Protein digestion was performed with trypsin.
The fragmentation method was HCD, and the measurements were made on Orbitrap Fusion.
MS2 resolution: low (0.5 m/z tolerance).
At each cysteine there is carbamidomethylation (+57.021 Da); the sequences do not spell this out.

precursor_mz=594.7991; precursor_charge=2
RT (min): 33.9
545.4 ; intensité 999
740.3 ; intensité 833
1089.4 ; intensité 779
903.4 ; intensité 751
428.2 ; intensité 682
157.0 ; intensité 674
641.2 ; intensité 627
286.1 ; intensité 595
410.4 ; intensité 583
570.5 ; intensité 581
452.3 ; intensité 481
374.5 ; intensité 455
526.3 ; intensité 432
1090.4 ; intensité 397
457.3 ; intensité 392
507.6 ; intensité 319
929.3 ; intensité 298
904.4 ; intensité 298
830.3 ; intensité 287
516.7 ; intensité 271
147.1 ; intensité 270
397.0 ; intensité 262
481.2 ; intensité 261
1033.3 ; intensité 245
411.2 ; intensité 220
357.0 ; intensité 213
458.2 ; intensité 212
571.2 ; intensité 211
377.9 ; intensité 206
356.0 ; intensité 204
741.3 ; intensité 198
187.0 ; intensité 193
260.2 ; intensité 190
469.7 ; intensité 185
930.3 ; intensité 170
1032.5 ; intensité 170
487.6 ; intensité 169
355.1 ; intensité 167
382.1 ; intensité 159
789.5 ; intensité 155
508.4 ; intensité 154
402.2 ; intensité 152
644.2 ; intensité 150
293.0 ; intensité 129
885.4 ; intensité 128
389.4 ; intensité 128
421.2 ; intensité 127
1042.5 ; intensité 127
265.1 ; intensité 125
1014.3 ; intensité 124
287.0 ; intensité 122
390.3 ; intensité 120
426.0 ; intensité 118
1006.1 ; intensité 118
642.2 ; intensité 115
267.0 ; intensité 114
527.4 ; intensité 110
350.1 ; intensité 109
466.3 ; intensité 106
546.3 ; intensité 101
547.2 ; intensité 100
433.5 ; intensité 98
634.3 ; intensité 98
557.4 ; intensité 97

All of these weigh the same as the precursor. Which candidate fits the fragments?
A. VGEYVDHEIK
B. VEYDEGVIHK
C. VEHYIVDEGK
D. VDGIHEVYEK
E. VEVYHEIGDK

Result: A, VGEYVDHEIK. Number of matched b and y ions: 16 for A, 7 for B, 8 for C, 6 for D and 6 for E.

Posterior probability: 99%
Peak labels: y(1) = 147.1; b(2) = 157.0; y(2) = 260.2; b(3) = 286.1; a(4) = 421.2; y(7)++ = 452.3; y(8)++ = 516.7; y(4) = 526.3; y(4) 13C = 527.4; y(9)++ = 545.4; y(5) = 641.2; y(5) 13C = 642.2; y(6) = 740.3; y(6) 13C = 741.3; y(7)-H2O = 885.4; y(7) = 903.4; y(7) 13C = 904.4; b(8) = 929.3; b(8) 13C = 930.3; y(8) = 1032.5; b(9) = 1042.5; y(9) = 1089.4; y(9) 13C = 1090.4